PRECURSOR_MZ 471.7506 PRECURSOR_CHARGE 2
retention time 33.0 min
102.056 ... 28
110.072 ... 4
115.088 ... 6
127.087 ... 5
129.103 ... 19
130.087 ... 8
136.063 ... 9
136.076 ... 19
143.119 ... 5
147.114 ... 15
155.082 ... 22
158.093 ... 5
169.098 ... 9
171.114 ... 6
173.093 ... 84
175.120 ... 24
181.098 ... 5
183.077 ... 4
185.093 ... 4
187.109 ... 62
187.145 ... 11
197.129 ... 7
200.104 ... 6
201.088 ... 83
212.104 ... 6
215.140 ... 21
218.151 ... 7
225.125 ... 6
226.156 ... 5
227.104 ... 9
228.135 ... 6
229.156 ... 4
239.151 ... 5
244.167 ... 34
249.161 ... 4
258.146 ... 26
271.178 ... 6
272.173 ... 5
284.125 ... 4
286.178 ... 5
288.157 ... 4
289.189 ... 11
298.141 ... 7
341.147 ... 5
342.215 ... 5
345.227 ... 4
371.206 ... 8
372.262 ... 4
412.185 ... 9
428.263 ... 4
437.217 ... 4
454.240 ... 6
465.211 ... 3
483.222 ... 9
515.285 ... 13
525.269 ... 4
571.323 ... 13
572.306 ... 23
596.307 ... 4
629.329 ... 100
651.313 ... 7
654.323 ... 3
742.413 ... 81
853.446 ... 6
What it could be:
#1 AQ[Deamidated]LGGPEAAK (confident)
Calculated mass: 941.4818 Da
Explained intensity: 64%
Bonds covered: 8 of 9
Protein: Heat shock protein beta-1 (HSPB1, P04792)
Location: 189-198
Observed mass: 941.487 Da
What each peak is:
102.056 ... 28 (E immonium)
110.072 ... 4 (?)
115.088 ... 6 (?)
127.087 ... 5 (int GP-CO)
129.103 ... 19 (y1-H2O)
130.087 ... 8 (y1-NH3)
136.063 ... 9 (?)
136.076 ... 19 (?)
143.119 ... 5 (int LG-CO)
147.114 ... 15 (y1)
155.082 ... 22 (int GP)
158.093 ... 5 (?)
169.098 ... 9 (?)
171.114 ... 6 (int LG)
173.093 ... 84 (a2)
175.120 ... 24 (?)
181.098 ... 5 (?)
183.077 ... 4 (b2-H2O)
185.093 ... 4 (?)
187.109 ... 62 (?)
187.145 ... 11 (?)
197.129 ... 7 (?)
200.104 ... 6 (?)
201.088 ... 83 (b2)
212.104 ... 6 (int GGP)
215.140 ... 21 (?)
218.151 ... 7 (y2)
225.125 ... 6 (?)
226.156 ... 5 (?)
227.104 ... 9 (int PE)
228.135 ... 6 (int LGG)
229.156 ... 4 (?)
239.151 ... 5 (?)
244.167 ... 34 (?)
249.161 ... 4 (?)
258.146 ... 26 (y5++)
271.178 ... 6 (y3-H2O)
272.173 ... 5 (?)
284.125 ... 4 (int GPE)
286.178 ... 5 (a3)
288.157 ... 4 (?)
289.189 ... 11 (y3)
298.141 ... 7 (int PEA)
341.147 ... 5 (int GGPE)
342.215 ... 5 (?)
345.227 ... 4 (?)
371.206 ... 8 (?)
372.262 ... 4 (?)
412.185 ... 9 (?)
428.263 ... 4 (?)
437.217 ... 4 (?)
454.240 ... 6 (?)
465.211 ... 3 (?)
483.222 ... 9 (?)
515.285 ... 13 (y5)
525.269 ... 4 (b6)
571.323 ... 13 (?)
572.306 ... 23 (y6)
596.307 ... 4 (?)
629.329 ... 100 (y7)
651.313 ... 7 (?)
654.323 ... 3 (?)
742.413 ... 81 (y8)
853.446 ... 6 (y9-H2O)

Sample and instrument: Sampled organism(s): Homo sapiens. The sample: material: saliva; clinical group: healthy; fraction: 6. Cleavage enzyme: trypsin. The spectra were recorded with HCD fragmentation.